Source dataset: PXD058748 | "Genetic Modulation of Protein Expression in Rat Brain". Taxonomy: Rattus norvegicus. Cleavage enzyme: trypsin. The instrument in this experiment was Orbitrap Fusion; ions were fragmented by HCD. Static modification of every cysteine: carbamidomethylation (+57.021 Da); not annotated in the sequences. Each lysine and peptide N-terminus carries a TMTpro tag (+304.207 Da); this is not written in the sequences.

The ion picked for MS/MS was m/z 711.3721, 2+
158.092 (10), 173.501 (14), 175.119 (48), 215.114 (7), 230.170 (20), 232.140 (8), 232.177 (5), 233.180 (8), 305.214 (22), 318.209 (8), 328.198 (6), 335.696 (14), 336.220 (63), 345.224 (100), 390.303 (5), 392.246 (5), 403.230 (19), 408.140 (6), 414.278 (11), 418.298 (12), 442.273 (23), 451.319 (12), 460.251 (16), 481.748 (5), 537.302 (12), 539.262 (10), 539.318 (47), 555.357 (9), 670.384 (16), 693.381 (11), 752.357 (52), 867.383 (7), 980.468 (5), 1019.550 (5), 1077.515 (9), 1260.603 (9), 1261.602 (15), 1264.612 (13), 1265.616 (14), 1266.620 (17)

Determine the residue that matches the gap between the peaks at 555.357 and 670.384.
Peak-to-peak difference 115.027; matches aspartate (D), residue mass 115.027.

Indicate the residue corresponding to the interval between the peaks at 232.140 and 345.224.
A gap of 113.084 fits leucine or isoleucine (L/I), residue mass 113.084.

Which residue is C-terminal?
Arginine [R].

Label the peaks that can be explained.
175.119	y1 +R
232.140	y2 +G
345.224	y3 +L
460.251	y4 +D
752.357	y6 +YE
867.383	y7 +D
980.468	y8 +L
442.273	b1 +H
555.357	b2 +L
670.384	b3 +D
481.748	b5(2+) +YE
1077.515	b6 +D
539.262	b6(2+)
158.092	y1-NH3
215.114	y2-NH3
328.198	y3-NH3
414.278	a1
408.140	internal-DYE
305.214	whole tag

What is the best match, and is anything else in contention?
HLDYEDLGR (0.99)